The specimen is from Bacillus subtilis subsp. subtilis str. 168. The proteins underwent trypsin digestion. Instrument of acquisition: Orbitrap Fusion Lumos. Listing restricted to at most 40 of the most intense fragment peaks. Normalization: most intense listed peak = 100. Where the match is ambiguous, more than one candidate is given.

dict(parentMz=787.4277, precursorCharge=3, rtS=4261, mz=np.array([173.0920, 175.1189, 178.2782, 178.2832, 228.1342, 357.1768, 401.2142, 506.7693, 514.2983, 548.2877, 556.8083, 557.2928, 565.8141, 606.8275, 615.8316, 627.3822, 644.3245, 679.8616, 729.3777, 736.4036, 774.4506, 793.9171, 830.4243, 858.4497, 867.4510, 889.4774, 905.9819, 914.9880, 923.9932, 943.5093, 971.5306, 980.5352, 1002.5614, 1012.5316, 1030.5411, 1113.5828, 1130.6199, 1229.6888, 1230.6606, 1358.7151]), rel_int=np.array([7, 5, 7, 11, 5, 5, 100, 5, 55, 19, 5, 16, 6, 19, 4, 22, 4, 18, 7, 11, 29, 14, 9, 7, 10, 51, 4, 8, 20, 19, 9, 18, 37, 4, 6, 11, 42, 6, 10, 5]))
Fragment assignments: 175.1189 [y(1) +R]; 401.2142 [y(3) +PE]; 514.2983 [y(4) +L]; 627.3822 [y(5) +L]; 774.4506 [y(6) +F]; 889.4774 [y(7) +D]; 1002.5614 [y(8) +L]; 1130.6199 [y(9) +Q]; 565.8141 [y(9)^2]; 1229.6888 [y(10) +V]; 173.0920 [b(2) +TA]; 729.3777 [b(7)]; 830.4243 [b(8) +T]; 943.5093 [b(9) +L]; 1030.5411 [b(10) +S]; 1230.6606 [b(12) +TV]; 615.8316 [b(12)^2]; 1358.7151 [b(13) +Q]; 679.8616 [b(13)^2]; 736.4036 [b(14)^2 +L]; 793.9171 [b(15)^2 +D]; 867.4510 [b(16)^2 +F]; 923.9932 [b(17)^2 +L]; 980.5352 [b(18)^2 +L]; 556.8083 [y(9)-18^2]; 1012.5316 [b(10)-18]; 506.7693 [b(10)-18^2]; 1113.5828 [b(11)-18]; 557.2928 [b(11)-18^2]; 606.8275 [b(12)-18^2]; 858.4497 [b(16)-18^2]; 914.9880 [b(17)-18^2]; 971.5306 [b(18)-18^2]; 228.1342 [internal-VQ]; 357.1768 [internal-QLD]
Best hit: TAIGKEETLSTVQLDFLLPER (prob. 99%)
Modified residues: none | Formula: C105H174N26O35 | Share of listed intensity explained: 93% | Bond coverage: 14 of 20 | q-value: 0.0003 | Protein match: Threonine--tRNA ligase 1 (thrS, P18255) | Precursor neutral mass: 2359.261 Da